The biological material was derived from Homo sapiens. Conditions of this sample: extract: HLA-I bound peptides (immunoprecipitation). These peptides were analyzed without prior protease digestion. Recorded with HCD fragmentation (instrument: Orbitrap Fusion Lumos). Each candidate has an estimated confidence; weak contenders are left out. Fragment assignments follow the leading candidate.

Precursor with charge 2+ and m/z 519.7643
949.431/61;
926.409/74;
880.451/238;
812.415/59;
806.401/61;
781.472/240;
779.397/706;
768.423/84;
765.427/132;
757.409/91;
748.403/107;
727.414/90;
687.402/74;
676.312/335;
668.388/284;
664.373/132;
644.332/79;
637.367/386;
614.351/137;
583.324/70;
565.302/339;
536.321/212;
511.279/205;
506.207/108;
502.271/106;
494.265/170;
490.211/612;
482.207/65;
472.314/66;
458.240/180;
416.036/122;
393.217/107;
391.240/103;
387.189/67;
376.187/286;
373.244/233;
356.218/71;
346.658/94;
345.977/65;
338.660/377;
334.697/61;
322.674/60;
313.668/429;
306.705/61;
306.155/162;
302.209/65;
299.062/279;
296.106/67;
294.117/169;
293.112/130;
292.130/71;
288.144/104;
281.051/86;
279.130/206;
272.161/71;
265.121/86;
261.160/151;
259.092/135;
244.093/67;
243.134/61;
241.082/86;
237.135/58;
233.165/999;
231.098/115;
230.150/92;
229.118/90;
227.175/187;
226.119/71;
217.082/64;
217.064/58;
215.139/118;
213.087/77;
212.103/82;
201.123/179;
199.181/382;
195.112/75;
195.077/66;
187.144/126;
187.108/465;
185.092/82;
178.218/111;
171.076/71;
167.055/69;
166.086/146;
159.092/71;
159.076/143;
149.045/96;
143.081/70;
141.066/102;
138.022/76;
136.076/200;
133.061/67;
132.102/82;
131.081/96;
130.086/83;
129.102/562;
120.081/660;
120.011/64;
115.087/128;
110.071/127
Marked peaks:
m/z 120.08: Imm-F
m/z 131.08: a2
m/z 141.07: b2-H2O
m/z 159.08: b2
m/z 166.09: y1
m/z 261.16: y2-H2O
m/z 536.32: y4
m/z 637.37: y5
m/z 748.40: y6-NH3
m/z 765.43: y6
m/z 880.45: y7
Sequences that fit:
- GTDQTTRLF: 90%
Modified residues: none; Elemental formula: C44H71N13O16; Theoretical neutral mass: 1037.5142 Da; Error: -0.1 ppm; Share of listed intensity explained: 15%; Bond coverage: 5 of 8; Source protein: Elongator complex protein 2 (ELP2, Q6IA86); Location: 407-415; Protein's organism: Homo sapiens; Measured neutral mass: 1037.514 Da